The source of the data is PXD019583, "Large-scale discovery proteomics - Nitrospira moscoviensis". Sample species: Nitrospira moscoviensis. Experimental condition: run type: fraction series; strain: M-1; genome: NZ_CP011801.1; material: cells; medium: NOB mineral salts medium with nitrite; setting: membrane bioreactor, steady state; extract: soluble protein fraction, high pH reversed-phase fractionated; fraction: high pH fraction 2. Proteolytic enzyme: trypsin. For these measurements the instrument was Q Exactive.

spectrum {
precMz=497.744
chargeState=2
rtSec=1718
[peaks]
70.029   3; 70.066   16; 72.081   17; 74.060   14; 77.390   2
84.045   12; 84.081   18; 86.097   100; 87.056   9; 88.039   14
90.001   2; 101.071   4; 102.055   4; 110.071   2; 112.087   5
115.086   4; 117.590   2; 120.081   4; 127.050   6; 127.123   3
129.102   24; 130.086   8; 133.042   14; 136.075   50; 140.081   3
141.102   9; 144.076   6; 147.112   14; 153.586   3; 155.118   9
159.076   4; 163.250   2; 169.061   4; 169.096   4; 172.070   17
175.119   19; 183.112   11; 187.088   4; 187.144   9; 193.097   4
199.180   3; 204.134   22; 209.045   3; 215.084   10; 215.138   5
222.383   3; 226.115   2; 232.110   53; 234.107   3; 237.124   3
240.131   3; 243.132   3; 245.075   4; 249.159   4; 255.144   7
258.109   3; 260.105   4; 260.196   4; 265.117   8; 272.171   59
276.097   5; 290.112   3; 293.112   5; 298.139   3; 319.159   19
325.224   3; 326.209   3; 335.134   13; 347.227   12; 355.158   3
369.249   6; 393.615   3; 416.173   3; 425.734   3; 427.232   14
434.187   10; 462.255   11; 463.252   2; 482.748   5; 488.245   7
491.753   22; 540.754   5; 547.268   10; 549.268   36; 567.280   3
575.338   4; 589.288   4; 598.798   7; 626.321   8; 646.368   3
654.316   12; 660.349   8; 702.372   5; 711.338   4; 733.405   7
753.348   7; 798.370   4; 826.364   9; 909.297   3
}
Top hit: YELTPTDR
P(correct): 90%
Mods: none; Elemental formula: C43H67N11O16; Calculated monoisotopic mass: 993.4767 Da; Matched intensity: 27%; Bond coverage: 4 of 7; Order not fixed by the main ion series: Y1-E2, P5-D7
Fragment assignments: 86.097 Imm-L/I, 136.075 Imm-Y, 175.119 y1, 70.066 Imm-P, 74.060 Imm-T, 88.039 Imm-D, 84.045 Imm-E-H2O, 265.117 a2, 488.245 y4, 293.112 b2, 112.087 Imm-R-NH3, 702.372 y6, 102.055 Imm-E, 589.288 y5